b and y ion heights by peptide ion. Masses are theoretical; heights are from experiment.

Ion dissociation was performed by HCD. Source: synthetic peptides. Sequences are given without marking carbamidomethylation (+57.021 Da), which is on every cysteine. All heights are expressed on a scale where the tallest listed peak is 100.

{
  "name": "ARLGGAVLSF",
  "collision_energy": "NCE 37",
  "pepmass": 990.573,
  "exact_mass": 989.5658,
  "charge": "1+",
  "x": [166.086, 228.146, 253.118, 341.230, 366.202, 455.272, 526.310, 625.378, 738.462, 825.494, 919.536],
  "y": [50.00, 100.00, 79.15, 25.00, 16.66, 37.50, 66.65, 50.00, 41.67, 62.50, 20.84],
  "label": ["y1", "b2", "y2", "b3", "y3", "b5", "b6", "b7", "b8", "b9", "y9"]
}

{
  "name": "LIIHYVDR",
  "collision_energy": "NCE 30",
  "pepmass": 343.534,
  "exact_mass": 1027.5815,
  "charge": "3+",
  "x": [175.119, 227.175, 290.146, 345.172, 389.214, 401.714, 458.256, 552.278, 689.337, 802.421],
  "y": [31.01, 9.00, 4.00, 100.00, 22.00, 10.00, 4.00, 79.00, 37.01, 3.00],
  "label": ["y1", "b2", "y2", "y5^2", "y3", "y6^2", "y7^2", "y4", "y5", "y6"]
}

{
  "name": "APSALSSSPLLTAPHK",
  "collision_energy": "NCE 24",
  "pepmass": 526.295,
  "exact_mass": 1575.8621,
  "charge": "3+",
  "x": [147.113, 169.097, 256.129, 277.158, 284.172, 327.166, 333.700, 381.224, 438.769, 440.250, 452.262, 482.285, 525.801, 527.282, 553.309, 569.317, 614.314, 625.859, 661.377, 666.393, 701.346, 704.893, 715.886, 753.420, 779.477, 876.530, 911.483, 963.562, 1024.567, 1050.594, 1137.626],
  "y": [7.02, 33.33, 14.04, 8.77, 5.26, 14.04, 21.06, 35.09, 70.18, 17.54, 26.33, 14.04, 17.54, 5.26, 100.00, 57.93, 3.51, 50.90, 19.30, 64.95, 28.08, 75.45, 5.26, 8.77, 12.29, 22.81, 35.09, 5.26, 1.76, 5.26, 5.26],
  "label": ["y1", "b2", "b3", "y5^2", "y2", "b4", "y6^2", "y3", "y8^2", "b5", "y4", "y9^2", "y10^2", "b6", "y5", "y11^2", "b7", "y12^2", "y13^2", "y6", "b8", "y14^2", "b15^2", "y15^2", "y7", "y8", "b10", "y9", "b11", "y10", "y11"]
}

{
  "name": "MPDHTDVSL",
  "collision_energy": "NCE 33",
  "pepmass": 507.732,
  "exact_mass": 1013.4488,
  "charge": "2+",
  "x": [110.071, 132.102, 219.134, 229.101, 344.127, 349.134, 398.668, 442.184, 481.186, 582.234, 671.336, 697.261, 796.329],
  "y": [15.00, 81.98, 100.00, 2.00, 1.00, 24.00, 2.00, 3.00, 14.00, 11.00, 4.00, 87.01, 40.99],
  "label": ["H immonium", "y1", "y2", "b2", "b3", "b6^2", "b7^2", "b8^2", "b4", "b5", "y6", "b6", "b7"]
}

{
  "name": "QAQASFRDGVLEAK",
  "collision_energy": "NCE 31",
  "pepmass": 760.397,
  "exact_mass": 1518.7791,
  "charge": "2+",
  "x": [147.113, 200.103, 218.150, 328.162, 347.193, 399.199, 460.277, 616.366, 651.826, 660.849, 687.344, 696.367, 731.393, 904.427, 1034.563, 1060.517, 1121.595, 1173.601, 1192.632, 1302.644, 1320.691, 1373.681, 1391.728],
  "y": [45.00, 24.00, 100.00, 21.00, 25.00, 4.00, 21.00, 18.01, 18.01, 17.00, 5.00, 22.00, 5.00, 30.00, 7.00, 18.01, 21.00, 28.00, 34.01, 54.00, 18.99, 15.00, 6.00],
  "label": ["y1", "b2", "y2", "b3", "y3", "b4", "y4", "y6", "b12^2", "y12^2", "b13^2", "y13^2", "y7", "b8", "y9", "b10", "y10", "b11", "y11", "b12", "y12", "b13", "y13"]
}